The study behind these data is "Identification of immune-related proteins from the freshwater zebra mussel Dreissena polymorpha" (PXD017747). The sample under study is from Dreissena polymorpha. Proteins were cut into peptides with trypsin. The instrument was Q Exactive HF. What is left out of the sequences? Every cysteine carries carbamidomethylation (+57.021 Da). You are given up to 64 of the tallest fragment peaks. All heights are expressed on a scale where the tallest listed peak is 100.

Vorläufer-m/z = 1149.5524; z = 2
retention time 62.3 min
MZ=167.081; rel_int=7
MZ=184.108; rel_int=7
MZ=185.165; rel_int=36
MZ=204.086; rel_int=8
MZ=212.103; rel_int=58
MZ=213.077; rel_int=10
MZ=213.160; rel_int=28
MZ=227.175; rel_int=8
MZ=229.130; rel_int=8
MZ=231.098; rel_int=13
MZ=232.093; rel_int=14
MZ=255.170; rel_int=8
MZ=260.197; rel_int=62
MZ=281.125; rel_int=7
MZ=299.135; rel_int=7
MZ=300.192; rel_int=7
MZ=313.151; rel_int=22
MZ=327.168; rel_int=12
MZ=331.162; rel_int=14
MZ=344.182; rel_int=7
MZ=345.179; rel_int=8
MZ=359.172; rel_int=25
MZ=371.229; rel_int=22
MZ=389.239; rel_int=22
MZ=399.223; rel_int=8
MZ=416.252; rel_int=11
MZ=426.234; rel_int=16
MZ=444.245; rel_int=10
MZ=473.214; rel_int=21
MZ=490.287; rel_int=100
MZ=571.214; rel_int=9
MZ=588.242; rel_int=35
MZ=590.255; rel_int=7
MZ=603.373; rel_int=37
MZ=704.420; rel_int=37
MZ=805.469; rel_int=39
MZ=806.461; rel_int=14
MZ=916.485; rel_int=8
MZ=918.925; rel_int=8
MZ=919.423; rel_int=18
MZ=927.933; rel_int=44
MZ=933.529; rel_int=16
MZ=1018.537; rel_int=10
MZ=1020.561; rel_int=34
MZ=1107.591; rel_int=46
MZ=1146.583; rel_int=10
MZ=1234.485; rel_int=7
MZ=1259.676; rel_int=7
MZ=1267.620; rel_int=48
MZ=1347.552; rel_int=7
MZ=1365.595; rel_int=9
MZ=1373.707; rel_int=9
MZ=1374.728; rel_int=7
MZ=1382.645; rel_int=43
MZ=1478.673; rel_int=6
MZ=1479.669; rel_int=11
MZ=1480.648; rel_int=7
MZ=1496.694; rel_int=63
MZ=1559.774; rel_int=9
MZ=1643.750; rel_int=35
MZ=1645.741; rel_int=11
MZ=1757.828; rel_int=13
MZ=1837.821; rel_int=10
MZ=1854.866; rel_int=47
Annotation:
184.108: int PN-CO
185.165: a2
212.103: int PN
213.160: b2
231.098: int TE
232.093: int SGS
260.197: y2
281.125: int SPN-H2O
299.135: int SPN
300.192: b3
313.151: int QTT-H2O
331.162: int QTT
344.182: int ITE
345.179: int LSGS
359.172: int PNF
371.229: y3-H2O
389.239: y3
416.252: a5
426.234: b5-H2O
444.245: b5
473.214: int PNFN
490.287: y4
588.242: int PNFND
603.373: y5
704.420: y6
805.469: y7
918.925: y16-H2O(2+)
919.423: y16-NH3(2+)
927.933: y16(2+)
933.529: y8
1020.561: y9
1107.591: y10
1267.620: y11
1347.552: b13-H2O
1382.645: y12
1478.673: y13-H2O
1479.669: y13-NH3
1496.694: y13
1643.750: y14
1837.821: y16-NH3
1854.866: y16
Best hit: VLSGSPNFNDCSSQTTITELK (confidence 99%)
PTMs: only the fixed ones
Mass error: +2.5 ppm
Intensity explained: 84%
Neutral mass: 2297.090 Da